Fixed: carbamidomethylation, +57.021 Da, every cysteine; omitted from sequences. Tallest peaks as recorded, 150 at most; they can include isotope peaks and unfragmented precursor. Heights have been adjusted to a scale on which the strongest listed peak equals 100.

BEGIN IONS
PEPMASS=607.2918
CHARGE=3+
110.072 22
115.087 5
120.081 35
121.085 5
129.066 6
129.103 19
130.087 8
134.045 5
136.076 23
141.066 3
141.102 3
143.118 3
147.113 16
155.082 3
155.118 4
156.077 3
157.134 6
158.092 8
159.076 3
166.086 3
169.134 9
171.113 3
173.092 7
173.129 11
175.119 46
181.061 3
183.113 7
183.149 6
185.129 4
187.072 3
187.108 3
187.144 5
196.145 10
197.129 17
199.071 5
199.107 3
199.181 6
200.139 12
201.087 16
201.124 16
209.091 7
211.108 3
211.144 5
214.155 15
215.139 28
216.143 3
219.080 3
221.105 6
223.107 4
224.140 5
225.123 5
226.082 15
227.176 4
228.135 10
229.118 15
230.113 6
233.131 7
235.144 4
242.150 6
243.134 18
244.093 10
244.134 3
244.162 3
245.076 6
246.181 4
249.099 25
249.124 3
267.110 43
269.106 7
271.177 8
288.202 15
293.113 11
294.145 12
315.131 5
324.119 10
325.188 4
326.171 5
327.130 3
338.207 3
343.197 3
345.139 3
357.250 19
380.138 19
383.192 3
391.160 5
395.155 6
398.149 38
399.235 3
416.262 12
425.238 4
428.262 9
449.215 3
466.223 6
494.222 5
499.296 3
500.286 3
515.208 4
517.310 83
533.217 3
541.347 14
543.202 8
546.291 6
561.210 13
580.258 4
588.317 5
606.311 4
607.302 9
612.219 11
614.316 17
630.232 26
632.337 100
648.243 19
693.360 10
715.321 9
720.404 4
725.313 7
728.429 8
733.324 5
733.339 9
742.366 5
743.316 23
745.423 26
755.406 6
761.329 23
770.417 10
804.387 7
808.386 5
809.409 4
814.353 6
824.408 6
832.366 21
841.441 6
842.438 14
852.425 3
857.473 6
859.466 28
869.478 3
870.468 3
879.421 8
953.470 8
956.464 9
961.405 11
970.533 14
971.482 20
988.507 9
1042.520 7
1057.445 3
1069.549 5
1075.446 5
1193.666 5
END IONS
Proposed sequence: EHMYSLAENLDTQLR
Estimated confidence: 99%
Alternative assignments: none found
Error: -1.9 ppm
Matched intensity: 58%
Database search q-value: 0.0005
Order taken from the database: E1-H2
Annotation:
m/z 632.337: y5
m/z 517.310: y4
m/z 175.119: y1
m/z 267.110: b2
m/z 398.149: b3
m/z 859.466: y7
m/z 745.423: y6
m/z 630.232: b5-H2O
m/z 249.099: b2-H2O
m/z 761.329: b6
m/z 136.076: immonium Y
m/z 743.316: b6-H2O
m/z 110.072: immonium H
m/z 832.366: b7
m/z 971.482: y8-NH3
m/z 648.243: b5
m/z 380.138: b3-H2O
m/z 201.124: internal-SL
m/z 201.087: internal-AE
m/z 229.118: internal-LD
m/z 214.155: internal-QL-CO
m/z 288.202: y2
m/z 226.082: internal-EN-H2O
m/z 842.438: y7-NH3
m/z 561.210: b4
m/z 200.139: internal-NL-CO
m/z 416.262: y3
m/z 961.405: b8
m/z 173.129: internal-SL-CO
m/z 228.135: internal-NL
m/z 244.093: internal-EN
m/z 988.507: y8
m/z 733.339: a6
m/z 271.177: y2-NH3
m/z 543.202: b4-H2O
m/z 158.092: y1-NH3
m/z 173.092: internal-AE-CO
m/z 269.106: internal-HM
m/z 183.113: internal-SL-H2O
m/z 1042.520: y9-NH3
m/z 230.113: internal-TQ
m/z 242.150: internal-QL
m/z 157.134: internal-LA-CO
m/z 814.353: b7-H2O
m/z 315.131: internal-AEN
m/z 1075.446: b9
m/z 185.129: internal-LA
m/z 325.188: internal-TQL-H2O
m/z 345.139: internal-DTQ
m/z 343.197: internal-TQL
m/z 327.130: internal-DTQ-H2O
m/z 499.296: y4-H2O
m/z 1057.445: b9-H2O
m/z 500.286: y4-NH3
m/z 399.235: y3-NH3
m/z 533.217: a4

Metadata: Species listed for the study: Spodoptera frugiperda and Trichoplusia ni. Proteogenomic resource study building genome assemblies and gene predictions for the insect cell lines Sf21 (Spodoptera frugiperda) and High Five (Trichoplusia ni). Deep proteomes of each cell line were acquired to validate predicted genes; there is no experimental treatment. Experimental condition: strain: Sf21; material: cells; extract: tryptic peptides, high pH reversed-phase prefractionated; method: MaxQuant Andromeda peak list, HCD FTMS. Proteolytic enzyme: trypsin. Peaks come from MaxQuant's processed lists, in which most multiply charged fragments are given as 1+.